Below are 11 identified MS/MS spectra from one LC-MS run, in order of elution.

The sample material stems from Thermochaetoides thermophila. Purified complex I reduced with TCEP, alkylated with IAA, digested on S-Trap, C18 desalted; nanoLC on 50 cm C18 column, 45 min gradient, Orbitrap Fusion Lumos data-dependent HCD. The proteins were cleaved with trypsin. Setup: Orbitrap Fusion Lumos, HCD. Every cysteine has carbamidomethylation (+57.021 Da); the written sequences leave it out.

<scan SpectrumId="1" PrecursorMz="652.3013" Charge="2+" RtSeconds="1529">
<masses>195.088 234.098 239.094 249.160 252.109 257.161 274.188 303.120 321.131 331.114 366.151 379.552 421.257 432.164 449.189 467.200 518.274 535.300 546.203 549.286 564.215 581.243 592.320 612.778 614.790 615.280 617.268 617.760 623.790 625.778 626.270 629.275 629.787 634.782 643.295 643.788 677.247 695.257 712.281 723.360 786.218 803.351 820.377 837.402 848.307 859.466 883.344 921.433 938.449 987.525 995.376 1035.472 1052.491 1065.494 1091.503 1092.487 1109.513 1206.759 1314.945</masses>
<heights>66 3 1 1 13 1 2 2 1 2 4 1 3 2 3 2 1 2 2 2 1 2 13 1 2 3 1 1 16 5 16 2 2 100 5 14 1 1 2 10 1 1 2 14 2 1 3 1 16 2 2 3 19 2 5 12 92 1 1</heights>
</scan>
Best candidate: GHGNTNMGNFVR
Reliability: 99%
Mods: none
Backbone bonds with an ion: 10 of 11
What each peak is: 195.088 b2 | 234.098 b3-H2O | 252.109 b3 | 257.161 y2-NH3 | 274.188 y2 | 366.151 b4 | 421.257 y3 | 449.189 b5-H2O | 467.200 b5 | 518.274 y4-NH3 | 535.300 y4 | 564.215 b6-NH3 | 581.243 b6 | 592.320 y5 | 614.790 y11-H2O^2+ | 615.280 y11-NH3^2+ | 623.790 y11^2+ | 643.295 precursor-H2O^2+ | 643.788 precursor-NH3^2+ | 695.257 b7-NH3 | 712.281 b7 | 723.360 y6 | 820.377 y7-NH3 | 837.402 y7 | 883.344 b9 | 921.433 y8-NH3 | 938.449 y8 | 1035.472 y9-NH3 | 1052.491 y9 | 1091.503 y10-H2O | 1092.487 y10-NH3 | 1109.513 y10

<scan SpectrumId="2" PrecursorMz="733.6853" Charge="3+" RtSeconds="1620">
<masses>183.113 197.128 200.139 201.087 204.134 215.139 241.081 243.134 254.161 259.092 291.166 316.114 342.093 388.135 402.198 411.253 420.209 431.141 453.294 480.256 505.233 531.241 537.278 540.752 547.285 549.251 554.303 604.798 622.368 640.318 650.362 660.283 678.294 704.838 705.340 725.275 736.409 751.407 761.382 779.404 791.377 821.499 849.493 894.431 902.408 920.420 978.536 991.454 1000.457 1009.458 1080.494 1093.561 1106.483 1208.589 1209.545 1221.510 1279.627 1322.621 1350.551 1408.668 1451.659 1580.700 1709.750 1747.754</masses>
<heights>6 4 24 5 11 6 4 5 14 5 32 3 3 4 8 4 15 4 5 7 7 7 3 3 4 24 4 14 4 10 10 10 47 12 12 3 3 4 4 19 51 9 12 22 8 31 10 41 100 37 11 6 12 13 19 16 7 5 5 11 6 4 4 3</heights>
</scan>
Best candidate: AKPRPEGLEDDAEIEEESGK
Reliability: 99%
Mods: none
Backbone bonds with an ion: 14 of 19
What each peak is: 183.113 b2-NH3 | 200.139 b2 | 201.087 internal AE | 204.134 y2 | 215.139 internal LE-CO | 241.081 internal EE-H2O | 243.134 internal LE | 254.161 internal PR | 259.092 internal EE | 291.166 y3 | 316.114 internal DAE | 388.135 internal EEE | 402.198 y4-H2O | 420.209 y4 | 431.141 internal EDDA | 453.294 b4 | 480.256 internal PRPE | 531.241 y5-H2O | 537.278 internal PRPEG | 547.285 b10^2+ | 549.251 y5 | 604.798 b11^2+ | 640.318 b12^2+ | 650.362 internal PRPEGL | 660.283 y6-H2O | 678.294 y6 | 704.838 b13^2+ | 705.340 b13^2+ isotope | 736.409 b7 | 761.382 b14^2+ | 791.377 y7 | 821.499 a8 | 849.493 b8 | 902.408 y8-H2O | 920.420 y8 | 978.536 b9 | 991.454 y9 | 1000.457 y18^2+ | 1093.561 b10 | 1106.483 y10 | 1208.589 b11 | 1221.510 y11 | 1279.627 b12 | 1350.551 y12 | 1408.668 b13

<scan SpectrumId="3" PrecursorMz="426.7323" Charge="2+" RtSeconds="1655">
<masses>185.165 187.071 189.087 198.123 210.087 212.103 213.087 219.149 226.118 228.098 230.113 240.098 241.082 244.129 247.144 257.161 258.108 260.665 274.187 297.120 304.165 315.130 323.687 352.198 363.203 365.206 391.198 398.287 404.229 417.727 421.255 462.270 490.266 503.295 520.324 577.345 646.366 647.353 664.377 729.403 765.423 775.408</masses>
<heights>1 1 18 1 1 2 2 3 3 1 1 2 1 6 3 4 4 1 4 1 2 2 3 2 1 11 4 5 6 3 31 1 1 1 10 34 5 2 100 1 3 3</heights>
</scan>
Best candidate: STSGVFVR
Reliability: 99%
Mods: none
Backbone bonds with an ion: 6 of 7
What each peak is: 189.087 b2 | 219.149 internal VF-CO | 226.118 internal SGV-H2O | 244.129 internal SGV | 247.144 internal VF | 257.161 y2-NH3 | 258.108 b3-H2O | 260.665 y4^2+ | 274.187 y2 | 304.165 internal GVF | 315.130 b4-H2O | 323.687 y6-H2O^2+ | 391.198 internal SGVF | 404.229 y3-NH3 | 417.727 precursor-H2O^2+ | 421.255 y3 | 503.295 y4-NH3 | 520.324 y4 | 577.345 y5 | 646.366 y6-H2O | 647.353 y6-NH3 | 664.377 y6 | 765.423 y7

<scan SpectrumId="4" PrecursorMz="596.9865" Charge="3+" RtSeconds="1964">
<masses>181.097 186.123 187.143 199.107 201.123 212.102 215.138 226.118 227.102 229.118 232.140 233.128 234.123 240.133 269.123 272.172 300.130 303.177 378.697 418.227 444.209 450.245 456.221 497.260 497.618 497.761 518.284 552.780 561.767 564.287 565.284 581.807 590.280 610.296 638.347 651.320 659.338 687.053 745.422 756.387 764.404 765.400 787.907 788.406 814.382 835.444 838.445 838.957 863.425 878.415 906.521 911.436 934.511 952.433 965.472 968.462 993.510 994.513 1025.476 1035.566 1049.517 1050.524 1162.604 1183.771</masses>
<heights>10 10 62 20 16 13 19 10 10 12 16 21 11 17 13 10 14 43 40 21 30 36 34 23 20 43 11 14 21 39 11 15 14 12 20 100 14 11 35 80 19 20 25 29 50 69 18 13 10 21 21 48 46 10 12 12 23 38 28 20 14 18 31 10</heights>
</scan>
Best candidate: TLNGQIIDSQLDKTSR
Reliability: 90%
Mods: none
Backbone bonds with an ion: 5 of 15
What each peak is: 187.143 a2 | 215.138 b2 | 300.130 internal NGQ | 444.209 internal IDSQ | 581.807 y10^2+ | 638.347 y11^2+ | 764.404 b14^2+ | 787.907 y14^2+ | 788.406 y14^2+ isotope | 835.444 y15-H2O^2+ | 1049.517 y9 | 1050.524 y9 isotope | 1162.604 y10

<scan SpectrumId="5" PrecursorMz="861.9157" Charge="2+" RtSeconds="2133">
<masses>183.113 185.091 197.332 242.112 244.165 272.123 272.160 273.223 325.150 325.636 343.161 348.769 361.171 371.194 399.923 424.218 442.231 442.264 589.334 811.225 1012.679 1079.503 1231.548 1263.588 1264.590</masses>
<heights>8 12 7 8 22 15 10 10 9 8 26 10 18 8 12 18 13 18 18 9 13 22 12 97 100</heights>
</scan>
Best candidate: VTSTAPSPDYDFPTPK
Reliability: 90%
Mods: none
Backbone bonds with an ion: 5 of 15
What each peak is: 183.113 b2-H2O | 185.091 internal PS | 244.165 y2 | 361.171 internal TSTA | 371.194 b4-H2O | 442.231 b5-H2O | 442.264 y4 | 589.334 y5 | 1079.503 y9 | 1263.588 y11 | 1264.590 y11 isotope

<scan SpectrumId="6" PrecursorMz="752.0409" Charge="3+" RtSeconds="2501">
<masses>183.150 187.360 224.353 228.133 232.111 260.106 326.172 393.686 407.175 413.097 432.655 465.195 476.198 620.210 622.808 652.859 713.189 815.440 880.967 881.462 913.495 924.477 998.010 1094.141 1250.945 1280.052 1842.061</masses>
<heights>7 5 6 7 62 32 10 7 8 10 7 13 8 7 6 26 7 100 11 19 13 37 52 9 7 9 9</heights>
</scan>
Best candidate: CVFSMPIDTAAGQTVRPTFR
Reliability: 90%
Mods: only the fixed ones
Backbone bonds with an ion: 5 of 19
What each peak is: 232.111 a2 | 260.106 b2 | 326.172 internal PID | 407.175 b3 | 476.198 b4-H2O | 652.859 y12^2+ | 815.440 y15^2+ | 880.967 y16^2+ | 881.462 y16^2+ isotope | 924.477 y17^2+ | 998.010 y18^2+

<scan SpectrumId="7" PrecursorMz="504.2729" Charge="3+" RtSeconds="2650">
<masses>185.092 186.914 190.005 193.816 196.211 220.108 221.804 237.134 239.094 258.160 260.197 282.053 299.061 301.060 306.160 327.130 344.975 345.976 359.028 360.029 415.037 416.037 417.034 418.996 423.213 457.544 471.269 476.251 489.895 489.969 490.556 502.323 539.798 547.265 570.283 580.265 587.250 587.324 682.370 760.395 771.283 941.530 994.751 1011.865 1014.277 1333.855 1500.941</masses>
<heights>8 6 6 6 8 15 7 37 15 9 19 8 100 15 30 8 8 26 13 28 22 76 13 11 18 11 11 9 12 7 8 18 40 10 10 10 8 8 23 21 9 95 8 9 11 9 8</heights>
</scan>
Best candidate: FWVHPDNLLELK
Reliability: 90%
Mods: none
Backbone bonds with an ion: 5 of 11
What each peak is: 260.197 y2 | 306.160 a2 | 327.130 internal PDN | 423.213 internal WVH | 471.269 y8^2+ | 502.323 y4 | 539.798 y9^2+ | 570.283 b4 | 682.370 y11^2+ | 941.530 y8

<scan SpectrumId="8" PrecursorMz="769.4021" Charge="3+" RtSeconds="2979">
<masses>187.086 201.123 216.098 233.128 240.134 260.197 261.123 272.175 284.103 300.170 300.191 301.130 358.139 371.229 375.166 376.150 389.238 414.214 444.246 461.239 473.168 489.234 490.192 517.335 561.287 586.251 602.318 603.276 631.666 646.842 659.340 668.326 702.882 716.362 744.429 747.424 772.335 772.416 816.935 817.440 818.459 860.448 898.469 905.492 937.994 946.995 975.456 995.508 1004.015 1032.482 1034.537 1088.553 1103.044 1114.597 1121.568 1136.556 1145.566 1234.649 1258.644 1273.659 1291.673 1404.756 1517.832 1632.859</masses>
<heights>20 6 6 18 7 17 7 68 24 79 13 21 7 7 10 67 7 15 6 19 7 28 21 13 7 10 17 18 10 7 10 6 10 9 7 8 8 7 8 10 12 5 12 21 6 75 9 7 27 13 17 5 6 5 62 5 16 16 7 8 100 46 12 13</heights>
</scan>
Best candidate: IWNPYDILGLSESATEKEIK
Reliability: 99%
Mods: none
Backbone bonds with an ion: 16 of 19
What each peak is: 201.123 internal LS | 233.128 internal PY-CO | 260.197 y2 | 261.123 internal PY | 272.175 a2 | 300.170 b2 | 301.130 internal WN | 371.229 y3-H2O | 375.166 internal NPY | 376.150 internal PYD | 389.238 y3 | 414.214 b3 | 444.246 y8-H2O^2+ | 489.234 internal PYDI | 490.192 internal NPYD | 517.335 y4 | 561.287 y10^2+ | 602.318 internal PYDIL | 631.666 y17^3+ | 659.340 internal PYDILG | 702.882 y13^2+ | 747.424 y6 | 772.335 b6-NH3 | 816.935 y15^2+ | 817.440 y15^2+ isotope | 818.459 y7 | 898.469 y16^2+ | 905.492 y8 | 937.994 y17-H2O^2+ | 946.995 y17^2+ | 995.508 y18-NH3^2+ | 1004.015 y18^2+ | 1034.537 y9 | 1121.568 y10 | 1234.649 y11 | 1273.659 y12-H2O | 1291.673 y12 | 1404.756 y13 | 1517.832 y14 | 1632.859 y15

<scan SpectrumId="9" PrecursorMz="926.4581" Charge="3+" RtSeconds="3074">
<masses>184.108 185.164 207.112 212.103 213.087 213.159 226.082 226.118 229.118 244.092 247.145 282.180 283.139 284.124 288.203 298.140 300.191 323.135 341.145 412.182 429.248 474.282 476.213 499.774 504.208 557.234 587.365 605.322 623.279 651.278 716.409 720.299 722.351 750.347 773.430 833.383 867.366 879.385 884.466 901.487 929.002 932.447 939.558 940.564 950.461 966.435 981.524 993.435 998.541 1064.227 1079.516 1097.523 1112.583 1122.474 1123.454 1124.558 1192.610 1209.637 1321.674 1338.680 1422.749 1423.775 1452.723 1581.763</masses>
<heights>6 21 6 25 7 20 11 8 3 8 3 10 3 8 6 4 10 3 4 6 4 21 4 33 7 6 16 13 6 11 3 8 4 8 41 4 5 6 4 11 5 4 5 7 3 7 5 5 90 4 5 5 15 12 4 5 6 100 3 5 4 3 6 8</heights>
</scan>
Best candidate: LVSFPDAGYFVENEPNPQGEIWLR
Reliability: 99%
Mods: none
Backbone bonds with an ion: 16 of 23
What each peak is: 184.108 internal PN-CO | 185.164 a2 | 212.103 internal PN | 213.087 internal PD | 213.159 b2 | 226.082 internal EN-H2O | 226.118 internal PQ | 229.118 internal VE | 244.092 internal EN | 247.145 internal FV | 282.180 b3-H2O | 283.139 internal PQG | 284.124 internal PDA | 288.203 y2 | 300.191 b3 | 323.135 internal NEP-H2O | 341.145 internal NEP | 412.182 internal PQGE | 429.248 b4-H2O | 474.282 y3 | 499.774 y8^2+ | 504.208 internal PDAGY | 587.365 y4 | 605.322 y10^2+ | 623.279 internal PNPQGE | 651.278 internal PDAGYF | 716.409 y5 | 773.430 y6 | 884.466 y7-NH3 | 901.487 y7 | 932.447 b9-H2O | 950.461 b9 | 998.541 y8 | 1079.516 b10-H2O | 1097.523 b10 | 1112.583 y9 | 1192.610 y10-NH3 | 1209.637 y10 | 1338.680 y11 | 1452.723 y12 | 1581.763 y13

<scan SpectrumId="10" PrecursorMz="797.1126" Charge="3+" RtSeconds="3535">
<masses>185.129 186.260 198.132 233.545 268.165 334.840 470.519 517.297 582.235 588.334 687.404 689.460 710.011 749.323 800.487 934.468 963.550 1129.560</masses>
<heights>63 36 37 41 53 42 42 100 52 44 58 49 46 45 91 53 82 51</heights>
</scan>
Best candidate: ALLPGFAM[Oxidation]AGTPVALYLVAGELAK
Reliability: 90%
Mods: oxidation on M8
Backbone bonds with an ion: 6 of 23
What each peak is: 185.129 b2 | 268.165 internal LPG | 517.297 y5 | 588.334 y6 | 687.404 y7 | 800.487 y8 | 963.550 y9

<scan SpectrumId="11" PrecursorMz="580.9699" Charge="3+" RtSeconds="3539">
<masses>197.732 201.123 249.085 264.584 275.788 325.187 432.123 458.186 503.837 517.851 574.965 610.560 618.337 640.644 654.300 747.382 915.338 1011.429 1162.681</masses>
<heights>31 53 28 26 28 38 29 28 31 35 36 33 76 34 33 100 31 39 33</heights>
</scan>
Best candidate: DLNDPVQIVEAIMQR
Reliability: 90%
Mods: none
Backbone bonds with an ion: 4 of 14
What each peak is: 201.123 a2 | 325.187 internal PVQ | 458.186 b4 | 574.965 precursor-H2O^3+ | 618.337 y5 | 654.300 b6 | 747.382 y6